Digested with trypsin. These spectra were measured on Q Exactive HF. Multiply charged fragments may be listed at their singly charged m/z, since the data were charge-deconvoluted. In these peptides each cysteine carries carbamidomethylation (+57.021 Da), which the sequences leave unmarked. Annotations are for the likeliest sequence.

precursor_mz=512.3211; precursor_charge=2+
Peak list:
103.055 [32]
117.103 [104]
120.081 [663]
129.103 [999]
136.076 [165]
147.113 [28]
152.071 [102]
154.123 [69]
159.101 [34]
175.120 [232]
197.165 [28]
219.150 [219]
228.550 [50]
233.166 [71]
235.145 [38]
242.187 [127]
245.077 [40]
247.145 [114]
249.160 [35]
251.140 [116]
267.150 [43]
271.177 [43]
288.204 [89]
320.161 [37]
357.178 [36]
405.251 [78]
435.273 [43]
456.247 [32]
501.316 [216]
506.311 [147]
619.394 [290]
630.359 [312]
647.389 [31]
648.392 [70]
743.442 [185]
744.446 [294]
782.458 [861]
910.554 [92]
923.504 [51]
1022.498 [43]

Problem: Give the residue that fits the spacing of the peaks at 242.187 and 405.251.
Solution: Measured gap 163.064 versus residue mass 163.063: a match to tyrosine (Y).

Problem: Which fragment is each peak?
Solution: 175.120 = y1, 288.204 = y2, 435.273 = y3, 506.311 = y4, 619.394 = y5, 782.458 = y6, 910.554 = y7, 242.187 = b2, 405.251 = b3, 271.177 = y2-NH3, 120.081 = imm F, 136.076 = imm Y

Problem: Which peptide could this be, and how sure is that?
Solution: LKYLAFLR (prob. 99%)

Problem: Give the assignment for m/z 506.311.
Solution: Identity of m/z 506.311: y4 - the last 4 residues (AFLR), charge 1+.

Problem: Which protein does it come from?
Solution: Large ribosomal subunit protein uL13 (Rpl13a, P19253), residues 52 to 59; the same sequence is also encoded elsewhere (other genes: 1).